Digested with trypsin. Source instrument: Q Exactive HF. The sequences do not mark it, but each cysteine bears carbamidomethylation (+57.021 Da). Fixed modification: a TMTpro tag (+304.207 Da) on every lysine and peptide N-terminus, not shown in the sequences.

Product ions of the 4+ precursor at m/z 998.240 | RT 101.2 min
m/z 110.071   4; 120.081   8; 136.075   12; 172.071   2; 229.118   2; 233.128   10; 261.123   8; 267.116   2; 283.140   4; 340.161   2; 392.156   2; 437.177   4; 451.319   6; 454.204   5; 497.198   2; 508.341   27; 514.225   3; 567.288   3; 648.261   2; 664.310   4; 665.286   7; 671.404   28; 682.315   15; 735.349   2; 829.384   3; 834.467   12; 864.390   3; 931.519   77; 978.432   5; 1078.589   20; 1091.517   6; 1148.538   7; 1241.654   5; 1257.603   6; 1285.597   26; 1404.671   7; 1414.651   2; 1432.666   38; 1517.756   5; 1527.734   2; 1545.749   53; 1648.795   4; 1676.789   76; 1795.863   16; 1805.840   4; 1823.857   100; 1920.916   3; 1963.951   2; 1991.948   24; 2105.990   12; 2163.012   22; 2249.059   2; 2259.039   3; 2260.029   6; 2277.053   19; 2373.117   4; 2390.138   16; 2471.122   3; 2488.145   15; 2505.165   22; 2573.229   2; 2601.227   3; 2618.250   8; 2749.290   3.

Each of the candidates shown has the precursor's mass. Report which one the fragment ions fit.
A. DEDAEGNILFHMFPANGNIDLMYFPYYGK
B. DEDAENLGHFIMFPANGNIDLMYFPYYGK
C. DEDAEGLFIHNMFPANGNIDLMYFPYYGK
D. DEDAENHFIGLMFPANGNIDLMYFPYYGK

B, namely DEDAENLGHFIMFPANGNIDLMYFPYYGK.

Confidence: 99%
Matched peaks:
110.071 → imm. H
120.081 → imm. F
136.075 → imm. Y
172.071 → internal-NG
229.118 → internal-ID
233.128 → internal-PY-CO
261.123 → internal-PY
283.140 → internal-PAN
340.161 → internal-PANG
451.319 → y1+
454.204 → internal-PANGN
508.341 → y2+
567.288 → internal-PANGNI
664.310 → b3+
671.404 → y3+
735.349 → b4+
834.467 → y4+
864.390 → b5+
931.519 → y5+
978.432 → b6+
1078.589 → y6+
1091.517 → b7+
1148.538 → b8+
1241.654 → y7+
1257.603 → a9+
1285.597 → b9+
1404.671 → a10+
1414.651 → b10-H2O+
1432.666 → b10+
1517.756 → a11+
1527.734 → b11-H2O+
1545.749 → b11+
1648.795 → a12+
1676.789 → b12+
1795.863 → a13+
1805.840 → b13-H2O+
1823.857 → b13+
1920.916 → b14+
1963.951 → a15+
1991.948 → b15+
2105.990 → b16+
2163.012 → b17+
2249.059 → a18+
2259.039 → b18-H2O+
2260.029 → b18-NH3+
2277.053 → b18+
2373.117 → b19-NH3+
2390.138 → b19+
2488.145 → b20-NH3+
2505.165 → b20+
2601.227 → b21-NH3+
2618.250 → b21+
2749.290 → b22+